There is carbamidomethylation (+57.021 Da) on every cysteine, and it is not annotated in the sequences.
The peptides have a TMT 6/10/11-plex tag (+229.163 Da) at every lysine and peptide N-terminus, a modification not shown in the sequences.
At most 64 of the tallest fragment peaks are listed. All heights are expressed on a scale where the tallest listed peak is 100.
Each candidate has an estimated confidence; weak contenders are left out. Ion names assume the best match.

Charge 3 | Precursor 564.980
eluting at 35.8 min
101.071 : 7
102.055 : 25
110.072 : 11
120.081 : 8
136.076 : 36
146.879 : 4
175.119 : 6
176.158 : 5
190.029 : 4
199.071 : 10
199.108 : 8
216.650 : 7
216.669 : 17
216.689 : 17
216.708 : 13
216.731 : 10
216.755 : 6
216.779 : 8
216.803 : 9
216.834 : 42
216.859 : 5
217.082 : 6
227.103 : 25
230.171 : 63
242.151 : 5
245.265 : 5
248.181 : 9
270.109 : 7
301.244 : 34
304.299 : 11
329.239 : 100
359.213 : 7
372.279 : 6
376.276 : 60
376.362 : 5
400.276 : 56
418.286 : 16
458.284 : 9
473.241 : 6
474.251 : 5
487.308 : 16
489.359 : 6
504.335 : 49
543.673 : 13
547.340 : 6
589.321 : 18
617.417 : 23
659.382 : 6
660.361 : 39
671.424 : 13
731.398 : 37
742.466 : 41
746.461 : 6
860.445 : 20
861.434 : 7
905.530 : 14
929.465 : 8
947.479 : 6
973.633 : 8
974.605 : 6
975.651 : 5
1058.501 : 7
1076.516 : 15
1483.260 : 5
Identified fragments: y1 +K 376.28 | y2 +Q 504.34 | y3 +L 617.42 | y4 +E 746.46 | b1 +E 359.21 | b2 +V 458.28 | b3 +M 589.32 | b4 +A 660.36 | b5 +A 731.40 | b6 +E 860.45 | b7 +S 947.48 | b8 +E 1076.52 | y2-NH3 487.31 | b7-H2O 929.47 | b8-H2O 1058.50 | imm(Q) 101.07 | imm(E) 102.06 | cleaved tag 230.17
Putative peptide: EVMAAESELQK (99%)
Share of listed intensity explained: 39%

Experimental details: Sample source (organism): Rattus norvegicus. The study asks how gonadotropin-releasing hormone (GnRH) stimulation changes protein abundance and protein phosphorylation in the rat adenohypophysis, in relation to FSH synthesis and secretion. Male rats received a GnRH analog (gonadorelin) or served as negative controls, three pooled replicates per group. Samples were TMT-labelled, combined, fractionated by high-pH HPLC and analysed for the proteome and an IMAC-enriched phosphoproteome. Recorded for this sample: material: adenohypophysis; multiplexed conditions: negative control and GnRH (gonadorelin) treated. The enzyme used for digestion was trypsin. The mass spectrometer used was Q Exactive HF, with HCD as the fragmentation method.